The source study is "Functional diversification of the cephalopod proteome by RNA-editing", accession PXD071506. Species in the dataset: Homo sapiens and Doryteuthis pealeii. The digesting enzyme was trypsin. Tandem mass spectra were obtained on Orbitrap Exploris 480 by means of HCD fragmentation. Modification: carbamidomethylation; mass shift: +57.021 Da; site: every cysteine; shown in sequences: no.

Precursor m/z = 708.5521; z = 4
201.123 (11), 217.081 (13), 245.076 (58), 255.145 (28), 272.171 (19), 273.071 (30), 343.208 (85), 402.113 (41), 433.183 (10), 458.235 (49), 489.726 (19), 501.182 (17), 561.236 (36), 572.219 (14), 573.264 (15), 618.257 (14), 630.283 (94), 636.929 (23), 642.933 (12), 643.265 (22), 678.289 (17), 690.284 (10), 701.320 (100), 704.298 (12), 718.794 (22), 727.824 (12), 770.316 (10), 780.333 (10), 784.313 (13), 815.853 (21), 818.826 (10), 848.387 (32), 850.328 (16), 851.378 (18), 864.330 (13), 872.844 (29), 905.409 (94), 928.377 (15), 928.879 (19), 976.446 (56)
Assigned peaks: {"internal DE-CO": 217.081, "internal DE": 245.076, "y2-NH3+": 255.145, "y2+": 272.171, "y3+": 343.208, "y4+": 458.235, "y5+": 573.264, "y6+": 630.283, "y7+": 701.320, "p-NH3++++": 704.298, "y8+": 848.387, "y9+": 905.409, "b17++": 928.377, "b17++ isotope": 928.879, "y10+": 976.446}
Shortlist:
1. DDEVAALVIDNGS[Phospho]GMCKAGFAGDDAPR [probable]
PTMs: phosphorylation on S13 | Elemental formula: C113H180N33O46PS2 | Calculated monoisotopic mass: 2830.1939 Da | Intensity explained: 61% | Cleavages seen: 9 of 26 | From protein: Beta actin (A4D0I0) | Residues whose order the peaks leave open: D1-K17, P26-R27